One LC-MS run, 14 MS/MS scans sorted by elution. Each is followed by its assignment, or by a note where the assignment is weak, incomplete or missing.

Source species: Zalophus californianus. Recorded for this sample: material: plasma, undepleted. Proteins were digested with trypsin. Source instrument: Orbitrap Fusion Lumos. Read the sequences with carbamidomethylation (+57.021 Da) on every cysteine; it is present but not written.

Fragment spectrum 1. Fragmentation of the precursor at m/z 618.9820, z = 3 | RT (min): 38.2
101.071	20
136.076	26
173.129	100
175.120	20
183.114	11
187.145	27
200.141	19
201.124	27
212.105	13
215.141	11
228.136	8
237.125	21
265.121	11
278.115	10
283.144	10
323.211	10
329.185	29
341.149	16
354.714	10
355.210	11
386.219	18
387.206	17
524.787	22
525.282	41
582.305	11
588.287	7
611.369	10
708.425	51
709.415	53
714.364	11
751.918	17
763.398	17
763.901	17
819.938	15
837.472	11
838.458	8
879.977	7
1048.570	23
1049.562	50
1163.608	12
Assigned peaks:
175.120  y1 +R
386.219  y3 +PN
611.369  y5 +PK
708.425  y6 +P
354.714  y6++
837.472  y7 +E
1048.570  y9 +PN
524.787  y9++
1163.608  y10 +N(deam)
582.305  y10++
714.364  y12++ +TY
763.901  y13++ +V
201.124  b2 +SI
329.185  b3 +Q
183.114  b2-H2O
173.129  a2
200.141  int. QV-CO
212.105  int. PN
228.136  int. QV
237.125  int. TY-CO
265.121  int. TY
323.211  int. PPK
341.149  int. PNE
101.071  immonium Q
136.076  immonium Y
Shortlist:
* SIQVTYN(deam)PNEPPKPNR - possible
* SIQVTYNPN(deam)EPPKPNR - possible

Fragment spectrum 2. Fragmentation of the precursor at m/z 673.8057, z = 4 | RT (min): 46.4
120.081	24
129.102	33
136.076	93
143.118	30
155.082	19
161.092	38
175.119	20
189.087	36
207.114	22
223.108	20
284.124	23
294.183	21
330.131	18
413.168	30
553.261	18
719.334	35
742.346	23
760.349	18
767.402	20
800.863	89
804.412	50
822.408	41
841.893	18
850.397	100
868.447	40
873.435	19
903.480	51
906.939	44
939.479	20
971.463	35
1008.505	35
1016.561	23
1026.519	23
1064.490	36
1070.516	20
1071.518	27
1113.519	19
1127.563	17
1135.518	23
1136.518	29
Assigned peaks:
175.119  y1 +R
719.334  y13++
800.863  y14++ +Y
850.397  y15++ +V
906.939  y16++ +I
971.463  y17++ +E
1064.490  y19++ +GE
742.346  y20+++ +P
189.087  b2 +TS
1136.518  b20++
841.893  y15-NH3++
161.092  a2
155.082  int. PG
284.124  int. PGE
413.168  int. PGEE
136.076  immonium Y
Shortlist:
* TSYDPGEEIVYSCHAGYVSRGGMR with an M+1 precursor - probable
Molecular formula: C114H171N33O39S2

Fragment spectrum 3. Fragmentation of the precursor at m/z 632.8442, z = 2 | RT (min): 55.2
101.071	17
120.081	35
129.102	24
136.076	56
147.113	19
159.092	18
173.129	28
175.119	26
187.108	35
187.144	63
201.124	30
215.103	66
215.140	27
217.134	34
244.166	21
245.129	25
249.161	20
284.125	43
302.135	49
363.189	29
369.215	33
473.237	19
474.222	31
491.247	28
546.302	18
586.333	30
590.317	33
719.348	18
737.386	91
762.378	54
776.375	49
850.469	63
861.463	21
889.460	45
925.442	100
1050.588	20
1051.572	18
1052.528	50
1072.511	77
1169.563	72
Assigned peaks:
147.113  y1 +K
363.189  y3 +TD
491.247  y4 +Q
590.317  y5 +V
737.386  y6 +F
850.469  y7 +I
1050.588  y9 +SL
215.103  b2 +VD
302.135  b3 +S
129.102  y1-H2O
473.237  y4-H2O
474.222  y4-NH3
284.125  b3-H2O
187.108  a2
101.071  immonium Q
120.081  immonium F
Shortlist:
* VDSLIFVQTDK - confident
Molecular formula: C57H93N13O19
Mass error: +2.2 ppm

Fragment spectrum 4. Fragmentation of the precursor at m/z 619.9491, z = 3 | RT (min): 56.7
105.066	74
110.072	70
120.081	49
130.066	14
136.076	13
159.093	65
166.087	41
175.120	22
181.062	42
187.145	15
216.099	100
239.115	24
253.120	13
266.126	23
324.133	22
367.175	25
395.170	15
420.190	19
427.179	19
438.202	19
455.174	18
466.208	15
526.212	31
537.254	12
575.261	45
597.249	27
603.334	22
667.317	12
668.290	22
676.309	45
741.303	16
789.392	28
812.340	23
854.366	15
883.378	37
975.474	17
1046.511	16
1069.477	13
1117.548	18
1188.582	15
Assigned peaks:
166.087  y1 +F
253.120  y2 +S
438.202  y4 +QG
575.261  y5 +H
676.309  y6 +T
789.392  y7 +L
975.474  y8 +W
1046.511  y9 +A
1117.548  y10 +A
1188.582  y11 +A
216.099  b2 +SQ
741.303  b7
812.340  b8 +A
883.378  b9 +A
420.190  y4-H2O
239.115  int. TH
266.126  int. HQ
324.133  int. ADH
367.175  int. THQ
395.170  int. ADHA
455.174  int. MADH
110.072  immonium H
120.081  immonium F
159.093  immonium W
Shortlist:
* SQMADHAAAWLTHQGSF - confident
Molecular formula: C81H116N24O25S
Mass error: -0.5 ppm

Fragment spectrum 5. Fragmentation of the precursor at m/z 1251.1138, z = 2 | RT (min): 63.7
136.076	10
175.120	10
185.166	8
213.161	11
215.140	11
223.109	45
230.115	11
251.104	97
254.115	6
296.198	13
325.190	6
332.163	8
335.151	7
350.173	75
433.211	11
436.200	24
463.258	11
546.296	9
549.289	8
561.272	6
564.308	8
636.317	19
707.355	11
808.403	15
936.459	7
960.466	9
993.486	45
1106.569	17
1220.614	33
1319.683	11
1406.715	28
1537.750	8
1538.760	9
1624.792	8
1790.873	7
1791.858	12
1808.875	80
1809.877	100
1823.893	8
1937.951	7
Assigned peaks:
175.120  y1 +R
1809.877  y15
993.486  b9
1106.569  b10 +L
1220.614  b11 +N
1791.858  y15-H2O
1790.873  b16-NH3
960.466  b17-NH3++
136.076  immonium Y
Shortlist:
* EAVLRVVDSLNQRSSEENLYR + an aluminium ion in place of three protons (+23.958 Da) (site open) - possible

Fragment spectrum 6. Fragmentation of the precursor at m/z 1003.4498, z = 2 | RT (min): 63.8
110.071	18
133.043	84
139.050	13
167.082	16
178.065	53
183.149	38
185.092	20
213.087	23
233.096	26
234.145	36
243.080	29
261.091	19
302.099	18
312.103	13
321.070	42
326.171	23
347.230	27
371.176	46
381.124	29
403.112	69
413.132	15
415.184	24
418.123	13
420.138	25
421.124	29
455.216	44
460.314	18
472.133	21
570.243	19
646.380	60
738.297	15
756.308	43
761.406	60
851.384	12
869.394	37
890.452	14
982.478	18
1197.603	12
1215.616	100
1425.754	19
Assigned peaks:
234.145  y2 +SK
347.230  y3 +I
460.314  y4 +I
646.380  y6 +GE
761.406  y7 +N(deam)
890.452  y8 +E
1215.616  y11 +PDL
1425.754  y13 +PI
261.091  b2 +EM
421.124  b3 +C
1197.603  y11-H2O
243.080  b2-H2O
403.112  b3-H2O
233.096  a2
185.092  int. PD-CO
213.087  int. PD
302.099  int. EN(deam)G
321.070  int. CC
326.171  int. IPD
371.176  int. CPI
415.184  int. LEN(deam)G
418.123  int. CCP
455.216  int. PDLE
570.243  int. PDLEN(deam)
133.043  immonium C(cam)
Shortlist:
* EMCCPIPDLEN(deam)GEIISK - confident
Molecular formula: C83H136N20O31S3
Mass error: +0.4 ppm

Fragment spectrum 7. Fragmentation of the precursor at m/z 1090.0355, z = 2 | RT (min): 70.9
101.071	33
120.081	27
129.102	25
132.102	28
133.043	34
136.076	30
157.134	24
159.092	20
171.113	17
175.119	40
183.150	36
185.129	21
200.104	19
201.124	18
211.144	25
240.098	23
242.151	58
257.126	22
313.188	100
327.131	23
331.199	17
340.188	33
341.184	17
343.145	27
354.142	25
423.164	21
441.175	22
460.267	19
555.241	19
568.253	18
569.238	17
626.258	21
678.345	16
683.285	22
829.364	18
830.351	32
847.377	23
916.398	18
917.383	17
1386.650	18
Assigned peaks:
132.102  y1 +L
331.199  y3 +QA
257.126  b2 +QQ
847.377  b8
185.129  y2-H2O
313.188  y3-H2O
240.098  b2-NH3
354.142  b3-NH3
441.175  b4-NH3
568.253  b5-H2O
569.238  b5-NH3
626.258  b6-NH3
683.285  b7-NH3
829.364  b8-H2O
830.351  b8-NH3
916.398  b9-H2O
917.383  b9-NH3
101.071  a1
120.081  immonium F
Shortlist:
* QQNSQGGFSSTQDTVVALQAL - possible

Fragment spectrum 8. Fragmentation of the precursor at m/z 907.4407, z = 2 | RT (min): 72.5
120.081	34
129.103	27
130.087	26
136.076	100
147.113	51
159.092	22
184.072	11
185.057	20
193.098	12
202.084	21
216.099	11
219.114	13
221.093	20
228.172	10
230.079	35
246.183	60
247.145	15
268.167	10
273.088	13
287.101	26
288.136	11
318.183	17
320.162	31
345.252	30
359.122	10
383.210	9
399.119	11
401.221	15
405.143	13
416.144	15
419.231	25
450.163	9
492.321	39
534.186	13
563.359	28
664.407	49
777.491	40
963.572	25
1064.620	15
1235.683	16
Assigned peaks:
147.113  y1 +K
246.183  y2 +V
345.252  y3 +V
492.321  y4 +F
563.359  y5 +A
664.407  y6 +T
777.491  y7 +L
963.572  y8 +W
1064.620  y9 +T
1235.683  y11 +GN
221.093  b2 +YG
450.163  b4 +NN(deam)
129.103  y1-H2O
130.087  y1-NH3
228.172  y2-H2O
193.098  a2
202.084  int. NN(deam)-CO
216.099  int. NT
219.114  int. AF
230.079  int. NN(deam)
247.145  int. FV
287.101  int. GNN(deam)
288.136  int. TW
318.183  int. AFV
320.162  int. TAF
359.122  int. NN(deam)E
383.210  int. TWL-H2O
401.221  int. TWL
416.144  int. GNN(deam)E
419.231  int. TAFV
120.081  immonium F
136.076  immonium Y
159.092  immonium W
Shortlist:
* YGNN(deam)EGNTWLTAFVVK - possible
* YGN(deam)NEGNTWLTAFVVK - possible

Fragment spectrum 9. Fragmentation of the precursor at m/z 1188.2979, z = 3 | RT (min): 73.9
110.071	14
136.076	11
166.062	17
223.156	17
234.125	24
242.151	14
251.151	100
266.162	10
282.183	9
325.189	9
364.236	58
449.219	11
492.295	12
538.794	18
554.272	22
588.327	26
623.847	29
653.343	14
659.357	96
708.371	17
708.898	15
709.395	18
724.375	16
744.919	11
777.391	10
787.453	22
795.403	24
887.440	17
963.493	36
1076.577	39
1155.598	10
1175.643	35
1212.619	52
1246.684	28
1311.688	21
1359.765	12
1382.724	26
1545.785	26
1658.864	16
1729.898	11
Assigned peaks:
449.219  y4
659.357  y6 +PL
787.453  y7 +K
1155.598  y11
1212.619  y12 +G
1311.688  y13 +V
1382.724  y14 +A
1545.785  y15 +Y
1658.864  y16 +L
1729.898  y17 +A
251.151  b2 +LH
364.236  b3 +L
492.295  b4 +Q
708.371  b6 +TD
795.403  b7 +S
963.493  b9 +PA
1076.577  b10 +L
538.794  b10++
1175.643  b11 +V
588.327  b11++
1246.684  b12 +A
623.847  b12++
1359.765  b13 +L
708.898  b14++ +G
777.391  b7-H2O
223.156  a2
242.151  int. LQ
266.162  int. HK
282.183  int. PAL
325.189  int. PLN
110.071  immonium H
136.076  immonium Y
709.395  b14++ M+1
Shortlist:
* LHLQTDSPALVALGAVDMALYAVGGSSHKPLNMGK with an M+1 precursor - probable
Molecular formula: C157H257N43O47S2

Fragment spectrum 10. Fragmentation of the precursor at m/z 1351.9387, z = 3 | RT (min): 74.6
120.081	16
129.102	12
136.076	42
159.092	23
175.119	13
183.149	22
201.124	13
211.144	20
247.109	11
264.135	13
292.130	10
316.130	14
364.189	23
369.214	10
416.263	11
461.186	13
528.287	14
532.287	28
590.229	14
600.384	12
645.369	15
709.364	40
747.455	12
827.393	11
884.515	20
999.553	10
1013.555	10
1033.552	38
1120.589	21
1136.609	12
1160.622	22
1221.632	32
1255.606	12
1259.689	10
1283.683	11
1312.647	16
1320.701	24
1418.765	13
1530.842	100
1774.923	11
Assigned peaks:
175.119  y1 +R
416.263  y3 +LQ
600.384  y5 +AL
747.455  y6 +F
884.515  y7 +H
1013.555  y8 +E
1160.622  y9 +F
1259.689  y10 +V
1530.842  y13 +LSA
292.130  b2 +QY
461.186  b3-NH3
590.229  b4-NH3
264.135  a2
201.124  int. SL
316.130  int. WE
120.081  immonium F
136.076  immonium Y
159.092  immonium W
Shortlist:
* QYWEYEFQQ(deam)QPSQEECEGSSLSAVFEHFALLQR with an M+2 precursor - unlikely
* QYWEYEFQ(deam)QQPSQEECEGSSLSAVFEHFALLQR with an M+2 precursor - unlikely
* QYWEYEFQQQPSQ(deam)EECEGSSLSAVFEHFALLQR with an M+2 precursor - unlikely
* QYWEYEFQQQ(deam)PSQEECEGSSLSAVFEHFALLQR with an M+2 precursor - unlikely

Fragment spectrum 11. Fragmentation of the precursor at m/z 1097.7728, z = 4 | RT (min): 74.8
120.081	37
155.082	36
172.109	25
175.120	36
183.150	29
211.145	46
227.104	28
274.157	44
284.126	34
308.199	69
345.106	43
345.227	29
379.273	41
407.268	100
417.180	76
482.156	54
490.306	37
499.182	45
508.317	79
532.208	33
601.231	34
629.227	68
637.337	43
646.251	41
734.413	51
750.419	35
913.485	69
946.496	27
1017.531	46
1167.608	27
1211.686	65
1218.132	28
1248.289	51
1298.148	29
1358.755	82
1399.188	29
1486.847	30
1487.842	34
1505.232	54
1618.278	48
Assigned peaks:
175.120  y1 +R
345.227  y3 +VA
637.337  y5 +YE
750.419  y6 +L
913.485  y7 +Y
1211.686  y10 +LGK
1358.755  y11 +F
1486.847  y12 +K
1167.608  y19++
1218.132  y20++ +T
1298.148  y21++ +C
1399.188  y23++ +AM
1505.232  y25++ +PD
1618.278  y27++ +PE
1248.289  y32+++
345.106  b3 +DDN
499.182  b5 +PG
646.251  b6 +F
482.156  b5-NH3
629.227  b6-NH3
155.082  int. PG
183.150  int. PL-CO
211.145  int. PL
227.104  int. PE
284.126  int. PDA
308.199  int. PPL
407.268  int. PPLV
508.317  int. PPLVT
120.081  immonium F
1487.842  y12 M+1
Shortlist:
* DDNPGFPPLVTPEPDAMCTAFQEN(deam)EQKFLGKYLYEVAR - possible
* DDNPGFPPLVTPEPDAMCTAFQ(deam)ENEQKFLGKYLYEVAR - unlikely
* DDNPGFPPLVTPEPDAMCTAFQENEQ(deam)KFLGKYLYEVAR - unlikely

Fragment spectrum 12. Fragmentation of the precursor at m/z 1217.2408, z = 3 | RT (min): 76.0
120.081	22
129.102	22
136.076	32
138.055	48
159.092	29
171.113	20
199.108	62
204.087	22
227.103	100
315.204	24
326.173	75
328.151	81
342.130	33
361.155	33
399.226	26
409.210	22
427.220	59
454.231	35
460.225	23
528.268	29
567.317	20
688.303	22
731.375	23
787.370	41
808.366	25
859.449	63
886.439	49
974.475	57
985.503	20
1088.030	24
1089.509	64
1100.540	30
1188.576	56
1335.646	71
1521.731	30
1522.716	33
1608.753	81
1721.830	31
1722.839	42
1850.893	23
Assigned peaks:
1608.753  y13
1721.830  y14 +L
1850.893  y15 +E
1188.576  y19++
129.102  y1-H2O
1089.509  y9-NH3
120.081  immonium F
136.076  immonium Y
1722.839  y14 M+1
Shortlist:
* YSTTYRDGETVHVECELNFQIQGSEEIRCK with an M+1 precursor - possible

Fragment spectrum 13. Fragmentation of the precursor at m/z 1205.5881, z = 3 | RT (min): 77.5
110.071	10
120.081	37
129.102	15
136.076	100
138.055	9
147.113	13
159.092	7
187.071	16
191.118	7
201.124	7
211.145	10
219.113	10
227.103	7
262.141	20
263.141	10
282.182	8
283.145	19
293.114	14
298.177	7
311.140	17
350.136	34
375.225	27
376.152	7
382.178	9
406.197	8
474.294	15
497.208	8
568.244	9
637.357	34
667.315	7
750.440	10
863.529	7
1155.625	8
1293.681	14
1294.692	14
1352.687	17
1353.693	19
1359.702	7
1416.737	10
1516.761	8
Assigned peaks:
147.113  y1 +K
262.141  y2 +D
375.225  y3 +L
474.294  y4 +V
637.357  y5 +Y
750.440  y6 +I
863.529  y7 +L
1155.625  y9 +YE
1359.702  y11 +GF
1416.737  y12 +G
187.071  b2 +GE
350.136  b3 +Y
497.208  b4 +F
568.244  b5 +A
129.102  y1-H2O
191.118  int. FA-CO
201.124  int. SL
219.113  int. FA
263.141  int. YV
283.145  int. YF-CO
293.114  int. EY
311.140  int. YF
382.178  int. YFA
406.197  int. YEL
110.071  immonium H
120.081  immonium F
136.076  immonium Y
Shortlist:
* GEYFAFLETYGTHYSSSGSLGGFYELIYVLDK with an M+1 precursor - probable
Molecular formula: C171H237N35O52

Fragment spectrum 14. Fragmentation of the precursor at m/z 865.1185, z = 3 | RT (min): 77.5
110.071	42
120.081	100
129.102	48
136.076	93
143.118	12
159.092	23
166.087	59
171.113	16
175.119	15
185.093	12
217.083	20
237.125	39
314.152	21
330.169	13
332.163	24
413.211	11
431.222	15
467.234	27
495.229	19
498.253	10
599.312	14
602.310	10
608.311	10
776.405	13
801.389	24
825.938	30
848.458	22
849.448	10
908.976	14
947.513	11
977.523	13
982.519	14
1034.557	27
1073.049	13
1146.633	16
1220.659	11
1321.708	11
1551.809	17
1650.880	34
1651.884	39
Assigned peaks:
166.087  y1 +F
237.125  y2 +A
217.083  b2 +TD
330.169  b3 +L
431.222  b4 +T
1551.809  b14
776.405  b14++
1650.880  b15 +V
825.938  b15++
1073.049  b19++
413.211  b4-H2O
599.312  b6-H2O
908.976  b17-H2O++
982.519  b18-H2O++
143.118  int. VA-CO
171.113  int. VA
185.093  int. PS
314.152  int. PSF-H2O
332.163  int. PSF
495.229  int. PSFY
110.071  immonium H
120.081  immonium F
136.076  immonium Y
1651.884  b15 M+1
Shortlist:
* TDLTSVSVFVDHHLVPSFYLVAF - probable
Molecular formula: C124H181N27O34
Mass error: +2.8 ppm